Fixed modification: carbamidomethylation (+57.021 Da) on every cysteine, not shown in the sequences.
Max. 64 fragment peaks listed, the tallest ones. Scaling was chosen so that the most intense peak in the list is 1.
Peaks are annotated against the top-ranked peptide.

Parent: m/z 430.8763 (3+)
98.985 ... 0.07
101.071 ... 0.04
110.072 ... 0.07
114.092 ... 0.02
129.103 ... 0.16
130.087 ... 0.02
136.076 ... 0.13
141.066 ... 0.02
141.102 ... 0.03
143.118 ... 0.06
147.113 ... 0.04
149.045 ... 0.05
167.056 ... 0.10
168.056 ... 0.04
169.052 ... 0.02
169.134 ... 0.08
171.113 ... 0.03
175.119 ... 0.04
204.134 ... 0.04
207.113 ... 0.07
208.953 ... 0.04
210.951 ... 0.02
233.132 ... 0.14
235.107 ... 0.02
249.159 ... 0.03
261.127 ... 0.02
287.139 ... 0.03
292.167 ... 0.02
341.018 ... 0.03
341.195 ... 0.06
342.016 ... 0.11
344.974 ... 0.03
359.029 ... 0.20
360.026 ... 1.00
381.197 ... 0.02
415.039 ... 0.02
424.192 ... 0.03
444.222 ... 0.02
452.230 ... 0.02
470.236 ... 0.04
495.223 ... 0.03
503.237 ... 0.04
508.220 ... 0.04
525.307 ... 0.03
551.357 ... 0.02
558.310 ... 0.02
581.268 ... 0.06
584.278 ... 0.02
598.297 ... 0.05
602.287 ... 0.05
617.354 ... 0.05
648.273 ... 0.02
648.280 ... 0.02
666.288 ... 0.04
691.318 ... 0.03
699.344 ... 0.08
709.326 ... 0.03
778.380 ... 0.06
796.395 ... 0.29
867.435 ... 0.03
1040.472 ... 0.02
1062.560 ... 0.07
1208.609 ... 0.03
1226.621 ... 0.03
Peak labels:
  147.11 y1 +K
  204.13 y2 +G
  341.20 y3 +H
  470.24 y4 +E
  598.30 y5 +Q
  699.34 y6 +T
  796.40 y7 +P
  867.44 y8 +A
  261.13 b2 +M(ox)I
  424.19 b3 +Y
  495.22 b4 +A
  129.10 y1-18
  130.09 y1-17
  452.23 y4-18
  581.27 y5-17
  778.38 y7-18
  233.13 a2
  101.07 immonium Q
  110.07 immonium H
  136.08 immonium Y
Rank 1: M(ox)IYAPTQEHGK
Assignment confidence: firm, 99%
Precursor mass error: -0.3 ppm
Share of listed intensity explained: 34%
Bond coverage: 9 of 10
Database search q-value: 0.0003
Residues the ladder does not order: M1-I2

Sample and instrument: Species sampled: Enterobacter cloacae. Recorded for this sample: strain: ATCC 23355; material: cell lysate; extract: streptavidin enrichment of click-labelled proteins. Protease: trypsin. Note that the instrument was Q Exactive Plus. These are deconvoluted peaks, so an ion of higher charge, the precursor included, can appear at its 1+ m/z.